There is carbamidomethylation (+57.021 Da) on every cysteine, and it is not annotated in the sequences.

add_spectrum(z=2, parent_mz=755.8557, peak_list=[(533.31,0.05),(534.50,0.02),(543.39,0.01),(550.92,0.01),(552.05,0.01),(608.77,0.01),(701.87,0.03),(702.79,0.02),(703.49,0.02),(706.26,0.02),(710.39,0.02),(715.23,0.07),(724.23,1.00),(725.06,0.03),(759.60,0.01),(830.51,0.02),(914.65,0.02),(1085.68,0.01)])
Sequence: unidentified
Measured neutral mass: 1509.697 Da

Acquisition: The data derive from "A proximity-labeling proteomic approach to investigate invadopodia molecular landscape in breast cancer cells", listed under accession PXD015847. organism=Homo sapiens. Conditions of this sample: strain: MDA-MB-231; material: cells; extract: avidin pulldown of biotinylated proteins. Cleavage enzyme: trypsin. The instrument used was LTQ Orbitrap Velos. MS2 resolution: low (0.5 m/z tolerance).